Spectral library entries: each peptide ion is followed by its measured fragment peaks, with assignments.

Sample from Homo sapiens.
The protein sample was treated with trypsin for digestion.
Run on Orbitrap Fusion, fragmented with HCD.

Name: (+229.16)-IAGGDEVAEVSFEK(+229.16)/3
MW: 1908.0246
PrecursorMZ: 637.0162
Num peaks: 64
120.08 18 imm F
136.08 7
173.09 4 int(AE-CO)
173.15 3
175.12 5
176.16 3
183.11 6
184.06 4
187.11 3 int(VS)
188.16 3
201.09 13 int(AE)
201.12 5
207.11 10
211.11 3
226.26 8
230.17 41 cleaved tag
230.20 3
248.18 7
298.14 3
315.26 5 a1
343.25 12 b1
375.28 3
376.28 42 y1
376.33 4
377.70 3
386.71 6
404.23 3
414.29 7 b2
433.30 4
436.24 4
442.32 3
456.34 3
463.31 5
471.31 4 b3
475.34 3
487.31 3 y2-H2O
505.32 36 y2
528.33 3 b4
555.40 3
616.33 3
643.36 28 b5
646.35 3
652.39 25 y3
670.43 5
721.42 3
730.44 3
739.42 41 y4
741.43 3
744.41 7 a6
771.40 5
772.40 100 b6
838.49 10 y5
843.48 4 a7
871.47 27 b7
897.48 5
914.49 3
942.51 20 b8
949.51 3
967.52 3 y6
1038.55 3
1043.55 3 a9
1071.56 14 b9
1115.60 5
1116.63 3
Estimated confidence: 99%

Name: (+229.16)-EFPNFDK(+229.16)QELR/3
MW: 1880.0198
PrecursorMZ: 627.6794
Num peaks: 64
120.08 43 imm F
136.08 15
158.09 14 y1-NH3
159.09 8
171.09 21
173.15 6
175.12 65 y1
175.16 6
188.16 10
212.10 7 int(PN)
226.27 9
230.17 100 cleaved tag
248.18 15
271.18 8 y2-NH3
288.20 52 y2
329.75 6
331.22 22 a1
343.25 7
343.75 9
359.21 56 b1
376.27 18
379.29 8
393.29 7
451.78 36 y5++
478.29 15 a2
505.32 6
506.28 51 b2
515.30 66
521.83 6
529.31 6
545.30 6 y4
615.37 8
616.35 6
620.35 7
644.34 15
668.86 8 b7++
688.38 26 y9++
717.38 17 b4
732.90 9 b8++
745.43 10
748.44 9
749.39 10
761.91 20 y10++
783.42 11
797.42 18 b9++
845.44 7 b10-NH3++
853.44 7
853.95 8
854.45 12
854.94 9
861.96 10
862.45 39
863.46 44
902.56 6 y5
979.47 22 b6
1099.59 12
1218.62 11
1220.63 8
1221.63 9
1366.68 6
1375.75 9 y9
1566.78 14
1570.78 10
1572.79 9
Estimated confidence: 99%

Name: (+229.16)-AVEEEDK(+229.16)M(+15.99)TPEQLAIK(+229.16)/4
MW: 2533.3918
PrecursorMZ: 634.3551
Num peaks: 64
136.08 19
157.13 9
199.11 13 int(TP)
226.27 21
227.10 19 int(PE)
230.17 64 cleaved tag
244.13 6
355.16 17
376.27 100 y1
400.28 9 b2
408.27 6
409.24 8
489.36 75 y2
490.37 16
529.32 16 b3
560.39 52 y3
588.35 8
591.37 10
604.38 14
616.35 11
621.34 7 b7-H2O++
630.35 30 b7++
658.37 15 b4
660.90 8
671.87 9
673.48 15 y4
680.87 8
703.37 7
703.86 13 b8++
708.39 10
713.40 16
714.42 7
715.42 10
720.41 8
721.38 7 int(DK(+229.16)M(+15.99)T)
722.39 17
722.90 9
732.44 8
740.38 13
740.90 6
745.39 7 b9-H2O++
745.89 8 b9-H2O++ isotope
746.37 18
754.39 26 b9++
758.37 7
804.41 10
816.46 7
817.46 17
822.42 17
826.47 9
835.44 10
843.48 8
867.44 10 b11++
867.94 12 b11++ isotope
885.97 6
902.44 12 b6
903.47 8
912.45 7
924.53 7
931.52 15
932.53 10
945.51 7
1109.66 9
1110.67 12 y8-H2O
Estimated confidence: 99%

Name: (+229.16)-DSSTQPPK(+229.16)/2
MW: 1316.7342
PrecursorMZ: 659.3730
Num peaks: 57
156.12 3
160.80 2
173.15 4
175.16 3
186.15 4
188.16 3
226.25 8
226.29 10
230.17 48 cleaved tag
230.20 4
248.18 5
273.21 8
345.20 21 b1
376.27 46 y1
404.23 6 a2
412.25 8
414.25 6
415.26 8
416.26 11
432.22 11 b2
447.31 8
473.25 3
473.33 35 y2
483.31 2
489.25 3
491.27 8 a3
501.24 4 b3-H2O
519.26 18 b3
552.37 4 y3-H2O
569.37 4
570.38 100 y3
576.28 5
592.31 9 a4
593.31 4
602.30 11 b4-H2O
620.31 25 b4
637.33 17
650.36 7 precursor-H2O++
680.43 3 y4-H2O
681.41 9 y4-NH3
698.44 5 y4
704.34 9
720.37 29 a5
730.35 15 b5-H2O
747.38 3
748.37 57 b5
799.48 4 y5
845.42 4 b6
886.51 3 y6
973.55 7 y7
1088.58 3
1142.60 3
1145.60 5
1159.61 12
1162.63 16
1163.62 17
1185.22 3
Estimated confidence: 99%

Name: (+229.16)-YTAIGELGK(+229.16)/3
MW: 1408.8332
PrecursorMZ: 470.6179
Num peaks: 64
120.08 12
136.08 43 imm Y
141.07 5
141.10 10
159.08 6 int(GE-CO)
169.10 8
170.04 6
173.15 3
187.07 13 int(GE)
197.13 5
215.14 4
226.25 4
226.27 20
226.29 3
230.17 47 cleaved tag
248.18 5
330.14 4
330.23 3
333.22 4
358.23 4
361.21 10
365.24 4 a1
372.28 5
376.27 38 y1
384.15 3
386.26 3
393.23 10 b1
400.27 6
432.29 4
433.30 100 y2
446.29 3
450.25 4
473.25 35
475.26 9
489.36 10
494.28 24 b2
505.32 5
519.80 3
521.29 8
523.35 3
537.32 14 a3
545.33 8
546.38 26 y3
547.30 5 b3-H2O
560.39 8
564.32 3
565.32 65 b3
586.34 12
587.34 13
589.35 4
625.85 5
627.36 3
642.37 8
650.41 5 a4
657.44 5
658.45 10
678.40 17 b4
723.42 3
732.44 9 y5
735.42 25 b5
750.41 4
751.41 6
836.47 11 a6
864.47 18 b6
Estimated confidence: 99%

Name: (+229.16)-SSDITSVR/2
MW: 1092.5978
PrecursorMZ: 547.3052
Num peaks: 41
158.09 23 y1-NH3
159.11 10 int(SV-CO)
175.12 100 y1
176.16 9
187.11 9 int(SV)
188.16 11
226.27 44
230.17 80 cleaved tag
257.16 14 y2-NH3
274.19 9 y2
284.16 6
317.20 12 b1
344.19 12 y3-NH3
358.19 8
361.22 7 y3
376.27 16
462.26 7 y4
516.82 7
519.26 100 b3
531.32 6
532.80 6
538.30 18 precursor-H2O++
575.35 67 y5
632.35 34 b4
689.38 8
690.37 9 y6
705.40 7 a5
715.38 9 b5-H2O
733.39 28 b5
777.41 12 y7
802.41 25 b6-H2O
820.43 32 b6
864.45 16
918.47 8
919.48 12 b7
921.47 8
934.52 9
935.48 37
936.48 68
940.47 9
965.52 7
Estimated confidence: 99%